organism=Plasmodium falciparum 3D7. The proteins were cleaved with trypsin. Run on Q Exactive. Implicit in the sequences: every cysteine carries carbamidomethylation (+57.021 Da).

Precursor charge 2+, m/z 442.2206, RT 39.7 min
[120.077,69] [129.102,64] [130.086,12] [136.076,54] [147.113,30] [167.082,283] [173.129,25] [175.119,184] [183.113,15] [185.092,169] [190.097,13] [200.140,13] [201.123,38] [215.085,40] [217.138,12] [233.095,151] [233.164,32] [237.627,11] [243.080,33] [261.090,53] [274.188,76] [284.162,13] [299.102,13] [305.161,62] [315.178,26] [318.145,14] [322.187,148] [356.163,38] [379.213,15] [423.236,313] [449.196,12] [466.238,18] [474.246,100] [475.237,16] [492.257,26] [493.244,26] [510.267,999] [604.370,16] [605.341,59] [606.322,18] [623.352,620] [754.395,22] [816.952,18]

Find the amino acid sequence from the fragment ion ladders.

The neutral mass is 882.427 Da for the 2+ precursor at m/z 442.2206.

We read the y series from the C-terminus, starting from water plus a proton (19.018):
y1 175.119: +156.101 = R
y2 322.187: +147.068 = F
y3 423.236: +101.049 = T
y4 510.267: +87.031 = S
y5 623.352: +113.085 = L/I
y6 754.395: +131.043 = M
MH+ - last y ion: 129.04 = E

EMLSTFR matches; calculated mass 882.427 Da. These steps cannot tell L from I.

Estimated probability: 99%
Explained peaks:
y4	510.267
y5	623.352
y3	423.236
y1	175.119
a2	233.095
y2	322.187
y2-NH3	305.161
y5-H2O	605.341
b2	261.090
b3-H2O	356.163
int LS	201.123
b2-H2O	243.080
y4-H2O	492.257
y4-NH3	493.244
int LS-CO	173.129
y6	754.395
y5-NH3	606.322
int LS-H2O	183.113